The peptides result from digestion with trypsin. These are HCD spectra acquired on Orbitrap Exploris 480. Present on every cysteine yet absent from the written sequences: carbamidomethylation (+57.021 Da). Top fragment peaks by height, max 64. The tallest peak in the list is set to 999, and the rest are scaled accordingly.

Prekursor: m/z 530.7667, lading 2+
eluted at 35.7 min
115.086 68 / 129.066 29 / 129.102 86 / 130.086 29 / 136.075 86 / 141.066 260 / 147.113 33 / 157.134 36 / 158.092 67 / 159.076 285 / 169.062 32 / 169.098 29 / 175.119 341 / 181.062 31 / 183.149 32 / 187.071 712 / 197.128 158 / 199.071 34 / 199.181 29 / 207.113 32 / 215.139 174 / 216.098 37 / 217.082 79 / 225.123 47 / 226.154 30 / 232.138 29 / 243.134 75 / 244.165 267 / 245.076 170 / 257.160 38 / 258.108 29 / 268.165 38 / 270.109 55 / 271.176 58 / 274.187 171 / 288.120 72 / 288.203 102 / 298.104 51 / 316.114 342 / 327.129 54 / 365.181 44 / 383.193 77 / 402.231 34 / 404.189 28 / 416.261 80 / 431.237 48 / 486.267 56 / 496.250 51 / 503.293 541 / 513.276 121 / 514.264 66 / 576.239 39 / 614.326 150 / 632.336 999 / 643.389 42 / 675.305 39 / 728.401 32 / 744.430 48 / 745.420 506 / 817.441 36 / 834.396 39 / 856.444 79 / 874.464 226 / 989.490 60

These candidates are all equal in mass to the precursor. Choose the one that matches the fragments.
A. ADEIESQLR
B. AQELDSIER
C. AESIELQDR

(A)

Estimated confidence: very strong
Explained peaks: {"175.119": "y1", "288.203": "y2", "416.261": "y3", "503.293": "y4", "632.336": "y5", "745.420": "y6", "874.464": "y7", "989.490": "y8", "187.071": "b2", "316.114": "b3", "158.092": "y1-NH3", "271.176": "y2-NH3", "486.267": "y4-NH3", "614.326": "y5-H2O", "856.444": "y7-H2O", "169.062": "b2-H2O", "298.104": "b3-H2O", "159.076": "a2", "288.120": "a3", "199.071": "internal ES-H2O", "215.139": "internal EI-CO", "216.098": "internal SQ", "217.082": "internal ES", "225.123": "internal EI-H2O", "243.134": "internal EI", "245.076": "internal DE"}